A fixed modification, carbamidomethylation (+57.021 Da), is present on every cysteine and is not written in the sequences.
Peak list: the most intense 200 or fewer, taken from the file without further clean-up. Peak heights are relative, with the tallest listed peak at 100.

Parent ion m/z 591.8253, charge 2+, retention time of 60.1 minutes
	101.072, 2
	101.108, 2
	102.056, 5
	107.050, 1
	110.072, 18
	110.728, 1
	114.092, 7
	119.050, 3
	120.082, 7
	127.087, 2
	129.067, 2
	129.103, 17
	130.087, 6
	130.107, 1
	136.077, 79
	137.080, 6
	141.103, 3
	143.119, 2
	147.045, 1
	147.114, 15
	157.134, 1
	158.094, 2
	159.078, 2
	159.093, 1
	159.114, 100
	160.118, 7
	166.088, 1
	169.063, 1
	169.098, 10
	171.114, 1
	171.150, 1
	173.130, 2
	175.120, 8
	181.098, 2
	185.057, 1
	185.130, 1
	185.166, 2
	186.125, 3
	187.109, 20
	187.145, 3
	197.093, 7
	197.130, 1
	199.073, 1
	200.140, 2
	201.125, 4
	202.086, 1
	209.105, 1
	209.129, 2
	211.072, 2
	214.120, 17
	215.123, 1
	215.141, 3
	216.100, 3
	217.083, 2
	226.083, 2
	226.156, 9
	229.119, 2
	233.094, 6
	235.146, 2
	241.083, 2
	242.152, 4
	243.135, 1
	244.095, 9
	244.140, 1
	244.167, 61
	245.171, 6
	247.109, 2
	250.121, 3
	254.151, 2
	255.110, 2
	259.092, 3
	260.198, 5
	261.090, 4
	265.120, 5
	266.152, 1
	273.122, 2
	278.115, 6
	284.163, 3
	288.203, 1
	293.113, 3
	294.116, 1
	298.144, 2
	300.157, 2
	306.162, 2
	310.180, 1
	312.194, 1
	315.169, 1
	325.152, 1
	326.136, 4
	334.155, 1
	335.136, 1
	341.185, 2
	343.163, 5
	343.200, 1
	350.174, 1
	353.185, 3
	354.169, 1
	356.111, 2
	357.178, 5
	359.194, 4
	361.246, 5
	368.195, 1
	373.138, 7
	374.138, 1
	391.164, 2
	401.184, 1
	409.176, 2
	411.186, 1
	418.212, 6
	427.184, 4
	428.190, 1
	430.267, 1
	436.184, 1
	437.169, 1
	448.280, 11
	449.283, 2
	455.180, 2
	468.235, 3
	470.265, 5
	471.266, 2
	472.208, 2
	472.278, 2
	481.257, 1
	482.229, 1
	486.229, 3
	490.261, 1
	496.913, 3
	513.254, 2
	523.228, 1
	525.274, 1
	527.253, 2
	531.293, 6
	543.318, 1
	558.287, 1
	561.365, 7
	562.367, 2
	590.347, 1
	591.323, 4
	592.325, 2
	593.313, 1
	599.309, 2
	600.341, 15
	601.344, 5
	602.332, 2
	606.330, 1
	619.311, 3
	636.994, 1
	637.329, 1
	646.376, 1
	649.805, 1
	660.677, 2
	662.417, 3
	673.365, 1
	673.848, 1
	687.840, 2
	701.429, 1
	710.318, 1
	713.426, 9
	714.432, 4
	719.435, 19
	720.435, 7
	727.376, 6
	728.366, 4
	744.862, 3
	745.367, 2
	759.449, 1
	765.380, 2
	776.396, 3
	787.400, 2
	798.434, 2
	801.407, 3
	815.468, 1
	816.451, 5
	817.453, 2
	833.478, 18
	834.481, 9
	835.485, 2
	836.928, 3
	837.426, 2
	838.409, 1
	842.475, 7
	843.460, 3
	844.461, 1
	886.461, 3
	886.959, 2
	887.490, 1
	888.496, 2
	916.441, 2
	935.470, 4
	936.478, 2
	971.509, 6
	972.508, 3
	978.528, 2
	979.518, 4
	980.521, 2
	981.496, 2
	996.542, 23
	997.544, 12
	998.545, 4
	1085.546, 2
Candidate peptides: {"SVYNGTLSTLK": "very high, 99%"}
Calculated mass: 1181.6292 Da | Intensity explained: 47% | Species: Candida albicans | Precursor neutral mass: 1181.636 Da | Residues whose order the peaks leave open: S1-V2
Identified fragments:
a2 159.114
Imm-Y 136.077
y9 996.542
b2 187.109
y7 719.435
y8 833.478
y1-H2O 129.103
y1 147.114
y9 iso1 997.544
y4 448.280
b2-H2O 169.098
y8 iso1 834.481
y7 iso1 720.435
a2 iso1 160.118
y5 561.365
Imm-Y iso1 137.080
YN internal 278.115
y1-NH3 130.087
y2 260.198
y3 361.246
y8-NH3 816.451
LS internal 201.125
y9-NH3 979.518
y9 iso2 998.545
TL internal 215.141
y6 662.417
TL-CO internal 187.145
YN-CO internal 250.121
y8 iso2 835.485
y8-NH3 iso1 817.453
y9-NH3 iso1 980.521
y4 iso1 449.283
NGT-H2O internal 255.110
NGT internal 273.122
y9-H2O 978.528
LS-CO internal 173.130
GT internal 159.078
Imm-K 101.108
y5 iso1 562.367
TL-H2O internal 197.130
y8-H2O 815.468
b3 350.174
y7-H2O 701.429
YNGT internal 436.184
y4-H2O 430.267
YNG internal 335.136
y1-H2O iso1 130.107
y9-NH3²⁺ 490.261
Likely co-fragmented peptide: VNEELGALDPK, 2+, precursor 592.81. Ions: b2 214.120, y2 244.167, b3 343.163, y3 359.194, b4 472.208, y4 472.278, y5 543.318, y6 600.341, y7 713.426, y9 971.509

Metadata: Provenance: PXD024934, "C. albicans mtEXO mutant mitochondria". Sample organism: Candida albicans. Conditions of this sample: material: isolated mitochondria; extract: FASP trypsin digest. Cleaved with trypsin. Spectra were recorded on LTQ Orbitrap Elite using HCD fragmentation.